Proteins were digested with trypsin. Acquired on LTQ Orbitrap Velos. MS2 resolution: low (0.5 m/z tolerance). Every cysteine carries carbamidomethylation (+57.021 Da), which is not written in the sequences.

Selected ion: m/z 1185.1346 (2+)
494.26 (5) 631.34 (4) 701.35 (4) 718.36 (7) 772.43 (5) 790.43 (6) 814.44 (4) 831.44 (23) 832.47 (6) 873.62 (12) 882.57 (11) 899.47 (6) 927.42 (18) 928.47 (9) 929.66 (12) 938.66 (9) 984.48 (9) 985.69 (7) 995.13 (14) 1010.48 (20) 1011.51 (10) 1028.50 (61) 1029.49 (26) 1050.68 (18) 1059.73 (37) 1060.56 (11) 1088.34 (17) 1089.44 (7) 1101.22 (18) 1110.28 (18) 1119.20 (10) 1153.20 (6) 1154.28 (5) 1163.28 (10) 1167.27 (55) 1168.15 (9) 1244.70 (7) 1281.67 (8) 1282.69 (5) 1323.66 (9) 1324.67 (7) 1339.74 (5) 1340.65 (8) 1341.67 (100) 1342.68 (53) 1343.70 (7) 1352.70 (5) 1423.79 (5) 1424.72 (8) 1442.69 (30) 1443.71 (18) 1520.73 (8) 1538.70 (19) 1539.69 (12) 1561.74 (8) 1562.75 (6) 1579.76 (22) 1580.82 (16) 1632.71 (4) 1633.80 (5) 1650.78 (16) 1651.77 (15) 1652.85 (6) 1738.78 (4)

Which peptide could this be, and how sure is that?
LTLYDIAHTPGVAADLSHIETK(+4) [almost certain, 99%]

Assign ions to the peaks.
y4 494.26
y5 631.34
y6 718.36
y7 831.44
y12 1244.70
y13 1341.67
y14 1442.69
y15 1579.76
y16 1650.78
y17++ 882.57
b8 927.42
b9 1028.50
b12 1281.67
b13 1352.70
b14 1423.79
b15 1538.70
b17 1738.78
b18++ 938.66
b19++ 995.13
b20++ 1059.73
b21++ 1110.28
y7-NH3 814.44
y13-H2O 1323.66
y14-H2O 1424.72
y15-H2O 1561.74
y16-H2O 1632.71
y17-H2O++ 873.62
b7-H2O 772.43
b9-H2O 1010.48
b15-H2O 1520.73
a8 899.47
y7 13C 832.47
b9-H2O 13C 1011.51
b9 13C 1029.49
b12 13C 1282.69
y13 13C 1342.68
y14 13C 1443.71
b15 13C 1539.69
y15 13C 1580.82

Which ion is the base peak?
It is y13 at m/z 1341.67: the last 13 residues (PGVAADLSHIETK), charge 1+.